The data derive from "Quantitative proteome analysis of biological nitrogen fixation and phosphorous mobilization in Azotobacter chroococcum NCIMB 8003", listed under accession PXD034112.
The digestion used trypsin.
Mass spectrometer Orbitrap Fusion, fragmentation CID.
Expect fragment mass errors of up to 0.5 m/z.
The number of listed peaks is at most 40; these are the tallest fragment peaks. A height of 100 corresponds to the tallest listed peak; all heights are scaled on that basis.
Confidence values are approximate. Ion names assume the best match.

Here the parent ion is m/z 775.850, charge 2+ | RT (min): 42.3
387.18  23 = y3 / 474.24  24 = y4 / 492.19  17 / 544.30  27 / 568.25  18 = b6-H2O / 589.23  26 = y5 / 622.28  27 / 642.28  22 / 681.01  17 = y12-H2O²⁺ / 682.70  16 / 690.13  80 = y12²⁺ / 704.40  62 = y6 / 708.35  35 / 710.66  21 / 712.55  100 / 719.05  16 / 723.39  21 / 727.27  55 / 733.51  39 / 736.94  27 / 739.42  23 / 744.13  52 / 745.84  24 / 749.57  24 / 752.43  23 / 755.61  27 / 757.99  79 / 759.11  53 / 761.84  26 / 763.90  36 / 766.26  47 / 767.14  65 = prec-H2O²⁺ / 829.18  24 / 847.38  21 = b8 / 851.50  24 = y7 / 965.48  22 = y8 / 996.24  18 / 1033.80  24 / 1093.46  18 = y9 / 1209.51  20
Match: ATLGDQNFDDSPDR
Certainty: 0.99
Modified residues: none
Theoretical neutral mass: 1549.6645 Da
Observed mass: 1549.685 Da
Order taken from the database: A1-T2, L3-D5, P12-R14